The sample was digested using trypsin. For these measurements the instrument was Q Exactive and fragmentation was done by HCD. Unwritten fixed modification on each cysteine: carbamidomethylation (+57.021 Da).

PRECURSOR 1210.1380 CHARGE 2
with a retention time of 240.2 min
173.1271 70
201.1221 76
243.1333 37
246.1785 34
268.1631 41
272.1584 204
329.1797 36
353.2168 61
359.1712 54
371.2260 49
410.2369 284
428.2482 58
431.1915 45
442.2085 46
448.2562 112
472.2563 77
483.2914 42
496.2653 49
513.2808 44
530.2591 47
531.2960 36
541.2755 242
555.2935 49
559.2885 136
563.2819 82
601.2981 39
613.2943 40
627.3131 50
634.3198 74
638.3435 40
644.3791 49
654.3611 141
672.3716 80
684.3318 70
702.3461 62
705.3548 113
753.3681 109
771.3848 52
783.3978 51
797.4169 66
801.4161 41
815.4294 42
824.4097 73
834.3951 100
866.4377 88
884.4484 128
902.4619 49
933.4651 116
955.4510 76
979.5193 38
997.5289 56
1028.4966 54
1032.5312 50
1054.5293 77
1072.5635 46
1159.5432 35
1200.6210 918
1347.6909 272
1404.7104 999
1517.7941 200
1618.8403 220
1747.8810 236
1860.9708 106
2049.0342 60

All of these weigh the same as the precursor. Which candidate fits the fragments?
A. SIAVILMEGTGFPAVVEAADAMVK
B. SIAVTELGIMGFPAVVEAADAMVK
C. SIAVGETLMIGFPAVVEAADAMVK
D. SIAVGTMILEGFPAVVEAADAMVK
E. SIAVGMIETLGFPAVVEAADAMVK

E, sequence SIAVGMIETLGFPAVVEAADAMVK. The number of matched b and y ions is 16 for A, 16 for B, 19 for C, 17 for D and 25 for E.

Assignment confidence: 0.99
Interpreted peaks: y2 = 246.18; y4 = 448.26; y5 = 563.28; y6 = 634.32; y7 = 705.35; y8 = 834.40; y9 = 933.47; y10 = 1032.53; y12 = 1200.62; y13 = 1347.69; y14 = 1404.71; y15 = 1517.79; y16 = 1618.84; y17 = 1747.88; y18 = 1860.97; y20 = 2049.03; b2 = 201.12; b3 = 272.16; b4 = 371.23; b5 = 428.25; b6 = 559.29; b7 = 672.37; b8 = 801.42; b9 = 902.46; b11 = 1072.56; b4-H2O = 353.22; b5-H2O = 410.24; b6-H2O = 541.28; b7-H2O = 654.36; b8-H2O = 783.40; b9-H2O = 884.45; b10-H2O = 997.53; a2 = 173.13; a6 = 531.30; a7 = 644.38; int. IE = 243.13; int. PAV = 268.16; int. AVGM = 359.17; int. GMIE = 431.19